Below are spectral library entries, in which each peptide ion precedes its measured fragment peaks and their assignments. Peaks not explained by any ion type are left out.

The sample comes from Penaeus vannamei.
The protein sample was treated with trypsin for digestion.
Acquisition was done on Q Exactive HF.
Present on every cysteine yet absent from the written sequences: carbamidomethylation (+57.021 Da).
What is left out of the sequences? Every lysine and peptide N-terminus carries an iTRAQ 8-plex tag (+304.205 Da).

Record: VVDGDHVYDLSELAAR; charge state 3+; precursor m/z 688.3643
110.072  1.000 H immonium
136.076  0.216 Y immonium
175.119  0.232 y1
404.278  0.262 b1
430.277  0.098 y4
455.240  0.065 b6-H2O 2+
464.244  0.700 b6 2+
503.348  0.081 b2
513.776  0.128 b7 2+
559.314  0.055 y5
618.374  0.169 b3
646.353  0.154 y6
652.821  0.126 b9 2+
759.437  0.275 y7
790.423  0.625 b5
874.464  0.225 y8
927.485  0.079 b6
1037.526  0.639 y9
1136.593  0.155 y10
Match confidence: very high, 99%

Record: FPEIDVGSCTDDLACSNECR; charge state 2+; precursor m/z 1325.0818
175.119  0.103 y1
199.106  0.041 int PE-CO
227.102  0.165 int PE
335.147  0.107 y2
340.187  0.045 int PEI
424.280  0.340 a1
452.275  1.000 b1
455.213  0.124 int PEID
665.266  0.067 y5
678.373  0.087 b3
791.448  0.044 b4
825.296  0.057 y6
896.332  0.085 y7
906.479  0.075 b5
1009.415  0.271 y8
1124.447  0.140 y9
1644.594  0.061 y14
1743.686  0.081 y15
Match confidence: very high, 99%

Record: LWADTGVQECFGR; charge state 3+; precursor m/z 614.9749
159.091  0.317 W immonium
175.119  0.329 y1
418.292  1.000 b1
539.238  0.144 y4
604.376  0.192 b2
668.278  0.199 y5
779.312  0.134 y6-NH3
790.438  0.139 b4
796.339  0.306 y6
948.508  0.157 b6
Match confidence: very high, 99%